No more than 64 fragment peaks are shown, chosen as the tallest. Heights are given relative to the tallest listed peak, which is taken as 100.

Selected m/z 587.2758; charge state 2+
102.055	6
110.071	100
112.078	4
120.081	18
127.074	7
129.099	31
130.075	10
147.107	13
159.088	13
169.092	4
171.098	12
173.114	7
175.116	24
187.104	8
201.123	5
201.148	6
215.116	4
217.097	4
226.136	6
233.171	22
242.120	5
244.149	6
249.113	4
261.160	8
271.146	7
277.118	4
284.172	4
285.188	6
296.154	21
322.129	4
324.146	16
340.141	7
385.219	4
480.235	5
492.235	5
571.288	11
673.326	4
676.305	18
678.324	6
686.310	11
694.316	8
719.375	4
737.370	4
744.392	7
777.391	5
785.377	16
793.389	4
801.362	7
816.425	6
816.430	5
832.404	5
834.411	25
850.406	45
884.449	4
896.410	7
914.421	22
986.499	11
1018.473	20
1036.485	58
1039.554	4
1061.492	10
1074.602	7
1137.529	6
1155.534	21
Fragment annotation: 102.055 (E immonium); 110.071 (H immonium); 296.154 (a2); 324.146 (b2); 480.235 (b4); 676.305 (y5-H2O); 694.316 (y5); 793.389 (y6); 850.406 (y7); 1018.473 (y8-H2O); 1036.485 (y8)
Interpretation: HWGVW[+15.9949]TSER - moderate, 75%
Measured neutral mass: 1172.537 Da

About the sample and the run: Protease used: trypsin.